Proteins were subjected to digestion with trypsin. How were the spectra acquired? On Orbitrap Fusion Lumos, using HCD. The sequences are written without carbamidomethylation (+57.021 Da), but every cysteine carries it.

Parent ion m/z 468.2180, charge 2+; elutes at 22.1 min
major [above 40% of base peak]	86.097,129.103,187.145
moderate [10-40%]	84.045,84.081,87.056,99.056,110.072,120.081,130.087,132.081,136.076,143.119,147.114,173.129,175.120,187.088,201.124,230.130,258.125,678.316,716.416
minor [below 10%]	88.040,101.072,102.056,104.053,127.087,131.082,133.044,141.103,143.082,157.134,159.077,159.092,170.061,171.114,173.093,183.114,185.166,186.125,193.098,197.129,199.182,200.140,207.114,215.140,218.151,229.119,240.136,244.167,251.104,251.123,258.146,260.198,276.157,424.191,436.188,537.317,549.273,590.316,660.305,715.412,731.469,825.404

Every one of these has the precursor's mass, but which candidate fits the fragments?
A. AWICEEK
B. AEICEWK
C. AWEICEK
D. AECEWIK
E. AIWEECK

Select C (AWEICEK).

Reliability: secure
Marked peaks:
- y1, 147.11
- y2, 276.16
- y3, 436.19
- y4, 549.27
- y5, 678.32
- b2, 258.13
- y1-H2O, 129.10
- y1-NH3, 130.09
- y2-H2O, 258.15
- y5-H2O, 660.31
- y6-NH3++, 424.19
- a2, 230.13
- imm(E-H2O), 84.05
- imm(K-NH3), 84.08
- imm(L/I), 86.10
- imm(E), 102.06
- imm(C(cam)), 133.04
- imm(W), 159.09